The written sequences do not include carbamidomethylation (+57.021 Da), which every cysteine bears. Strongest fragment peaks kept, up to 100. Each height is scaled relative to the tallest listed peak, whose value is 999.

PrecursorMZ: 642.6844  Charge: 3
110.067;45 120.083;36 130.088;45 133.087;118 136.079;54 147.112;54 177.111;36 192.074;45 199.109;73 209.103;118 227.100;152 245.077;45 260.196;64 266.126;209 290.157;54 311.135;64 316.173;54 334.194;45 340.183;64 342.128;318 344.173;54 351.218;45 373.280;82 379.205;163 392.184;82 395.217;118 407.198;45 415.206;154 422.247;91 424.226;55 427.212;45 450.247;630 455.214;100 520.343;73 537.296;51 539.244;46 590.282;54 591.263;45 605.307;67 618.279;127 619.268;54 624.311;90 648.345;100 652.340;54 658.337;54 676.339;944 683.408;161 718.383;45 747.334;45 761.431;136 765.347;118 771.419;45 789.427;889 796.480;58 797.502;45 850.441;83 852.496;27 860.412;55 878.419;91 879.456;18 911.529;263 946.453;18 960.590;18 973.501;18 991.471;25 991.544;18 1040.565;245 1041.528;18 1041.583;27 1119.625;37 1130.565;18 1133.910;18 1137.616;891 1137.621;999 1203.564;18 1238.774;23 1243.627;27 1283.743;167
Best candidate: AHGLAPEIPEDLYFLIK (prob. 0.99)
Chemical formula: C92H140N20O25; Theoretical neutral mass: 1925.0299 Da; Precursor error: +0.8 ppm; Matched intensity: 65%; Bonds covered: 14 of 16; Neutral mass: 1925.031 Da; Order not fixed by the main ion series: A1-H2, P6-E7
Fragment assignments:
- 1137.621: y9
- 676.339: b7
- 789.427: b8
- 450.247: b5
- 342.128: internal-PED
- 911.529: y7
- 1040.565: y8
- 266.126: b3
- 379.205: b4
- 683.408: y5
- 761.431: a8
- 618.279: internal-PEDLY
- 209.103: b2
- 395.217: b8(2+)
- 765.347: internal-PEDLYF
- 648.345: a7
- 455.214: internal-IPED
- 392.184: internal-DLY
- 373.280: y3
- 520.343: y4
- 260.196: y2
- 424.226: internal-LYF
- 147.112: y1
- 658.337: b7-18
- 771.419: b8-18
- 130.088: y1-17
- 245.077: internal-ED
- 1119.625: y9-18
- 120.083: imm. F
- 1243.627: b12
- 1130.565: b11

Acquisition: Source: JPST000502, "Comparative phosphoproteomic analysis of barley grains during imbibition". Sample conditions: organism: Hordeum vulgare; strain: Golden Promise; material: embryo; extract: phosphopeptide enrichment (HAMMOC, titania). Digest: trypsin. Spectra from TripleTOF 5600.